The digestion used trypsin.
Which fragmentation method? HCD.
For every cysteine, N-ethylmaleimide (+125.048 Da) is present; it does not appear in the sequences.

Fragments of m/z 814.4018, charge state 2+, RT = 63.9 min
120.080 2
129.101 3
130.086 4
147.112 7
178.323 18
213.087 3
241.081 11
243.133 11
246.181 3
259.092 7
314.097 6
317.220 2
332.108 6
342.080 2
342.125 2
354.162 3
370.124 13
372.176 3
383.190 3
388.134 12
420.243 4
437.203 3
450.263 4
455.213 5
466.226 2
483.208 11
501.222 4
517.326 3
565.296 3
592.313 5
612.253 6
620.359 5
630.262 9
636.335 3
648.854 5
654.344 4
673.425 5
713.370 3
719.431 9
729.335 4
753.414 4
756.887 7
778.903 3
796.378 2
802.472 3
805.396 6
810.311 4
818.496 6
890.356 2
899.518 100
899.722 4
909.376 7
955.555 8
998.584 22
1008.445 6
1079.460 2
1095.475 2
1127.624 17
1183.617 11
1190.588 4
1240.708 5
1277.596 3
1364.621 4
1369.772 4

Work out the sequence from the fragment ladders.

The precursor, m/z 814.4018 with charge state 2+, has neutral mass 1626.789 Da.

The y ions, taken from the C-terminus, build up from water plus a proton (19.018):
y1 147.112: +128.094 = K
y2 246.181: +99.069 = V
y4 420.243: +174.062 = maybe S + S
y6 620.359: +200.116 = maybe L/I + S, or T + V; order not shown
y7 719.431: +99.072 = V
y8 818.496: +99.065 = V
y9 955.555: +137.059 = H
y10 1183.617: +228.062 = C(+125.05)
MH+ minus the last y ion: 444.18 = a gap that this step does not resolve

b series, reading in from the N-terminus, initial value a proton (1.007):
b? 332.108: +331.101 = a gap that this step does not resolve
b? 810.311: +478.203 = a gap that this step does not resolve
b? 909.376: +99.065 = V
b? 1008.445: +99.069 = V
b? 1095.475: +87.030 = S

Between the cleavages of b 332.108 and y 1183.617, by the precursor mass: 113.08 = L/I
Between the cleavages of b 1095.475 and y 420.243, by the precursor mass: 113.09 = L/I

Reading, N- to C-terminus: {331.101}LCHVVSL{174.062}VK (unresolved stretches are given as masses). L = Leu or Ile.

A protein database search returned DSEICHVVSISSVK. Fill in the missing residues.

Gap 331.101 -> DSE (331.102)
Gap 174.062 -> SS (174.064)
Its calculated mass is 1626.792 Da, and the precursor gives 1626.789.

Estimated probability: 99%
Peak identities: 129.101 y1-H2O; 130.086 y1-NH3; 147.112 y1; 246.181 y2; 314.097 b3-H2O; 332.108 b3; 420.243 y4; 592.313 y10^2; 620.359 y6; 648.854 y11^2; 713.370 y12^2; 719.431 y7; 756.887 y13^2; 805.396 parent-H2O^2; 810.311 b6; 818.496 y8; 909.376 b7; 955.555 y9; 1008.445 b8; 1095.475 b9; 1183.617 y10; 1364.621 b12-H2O
Probably mixed in: EEELEVPEGVTVAVK (2+, m/z 814.42): 259.092 b2; 317.220 y3; 388.134 b3; 501.222 b4; 630.262 b5; 673.425 y7; 899.518 y9; 998.584 y10; 1127.624 y11; 1240.708 y12